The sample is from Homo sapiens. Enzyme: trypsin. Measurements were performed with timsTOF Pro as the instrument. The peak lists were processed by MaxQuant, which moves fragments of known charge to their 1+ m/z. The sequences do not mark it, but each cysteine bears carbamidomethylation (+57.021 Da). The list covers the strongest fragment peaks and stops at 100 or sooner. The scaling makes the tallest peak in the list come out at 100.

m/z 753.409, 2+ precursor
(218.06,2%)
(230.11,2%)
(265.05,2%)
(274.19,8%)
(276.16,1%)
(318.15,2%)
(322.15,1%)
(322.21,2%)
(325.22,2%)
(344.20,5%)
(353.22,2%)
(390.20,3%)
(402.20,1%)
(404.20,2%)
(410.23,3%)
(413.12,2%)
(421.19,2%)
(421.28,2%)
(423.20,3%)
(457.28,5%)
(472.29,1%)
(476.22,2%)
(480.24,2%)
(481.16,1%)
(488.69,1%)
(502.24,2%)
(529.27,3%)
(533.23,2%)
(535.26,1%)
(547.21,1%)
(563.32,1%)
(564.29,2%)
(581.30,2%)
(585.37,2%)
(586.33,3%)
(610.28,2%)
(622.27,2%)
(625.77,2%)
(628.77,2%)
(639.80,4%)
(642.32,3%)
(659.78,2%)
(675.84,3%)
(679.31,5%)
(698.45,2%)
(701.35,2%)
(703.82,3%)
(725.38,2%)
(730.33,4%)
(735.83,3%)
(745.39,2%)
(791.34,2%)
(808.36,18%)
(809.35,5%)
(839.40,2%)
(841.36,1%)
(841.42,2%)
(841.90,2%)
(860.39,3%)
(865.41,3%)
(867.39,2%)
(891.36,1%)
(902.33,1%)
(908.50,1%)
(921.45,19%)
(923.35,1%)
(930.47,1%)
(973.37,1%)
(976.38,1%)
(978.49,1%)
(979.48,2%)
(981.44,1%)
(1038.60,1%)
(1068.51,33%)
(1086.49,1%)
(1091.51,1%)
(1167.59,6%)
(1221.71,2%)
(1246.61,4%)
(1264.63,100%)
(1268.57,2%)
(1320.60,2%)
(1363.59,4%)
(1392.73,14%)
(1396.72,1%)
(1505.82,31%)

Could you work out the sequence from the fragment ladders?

Charge 2+ and m/z 753.409 put the neutral mass of the precursor at 1504.803 Da.

y ladder as read from the C-terminus, with water plus a proton (19.018) as the base:
y ion 564.29: +545.27 = a gap, left open
y ion 679.31: +115.02 = D
y ion 808.36: +129.05 = E
y ion 921.45: +113.09 = L/I
y ion 1068.51: +147.06 = F
y ion 1167.59: +99.08 = V
y ion 1264.63: +97.04 = P
y ion 1392.73: +128.10 = K
Beyond the last y ion, up to the whole peptide (MH+): 113.08 = L/I

Combined: LKPVFLED{545.27}. These steps give only the mass of each gap. Any L could be I.

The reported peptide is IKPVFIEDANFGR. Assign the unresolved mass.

Gap 545.27 -> ANFGR (545.271)
The whole peptide comes to 1504.804 Da, against 1504.803 measured.

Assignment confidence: 99%
Peak assignments: 564.29: y5; 679.31: y6; 808.36: y7; 921.45: y8; 1068.51: y9; 1167.59: y10; 1264.63: y11; 1392.73: y12; 585.37: b5; 476.22: y4-NH3; 791.34: y7-NH3; 1246.61: y11-H2O; 322.21: b3-NH3; 421.28: b4-NH3; 1505.82: p; 325.22: internal KPV; 344.20: internal PVF; 390.20: internal FIE; 457.28: internal PVFI; 472.29: internal KPVF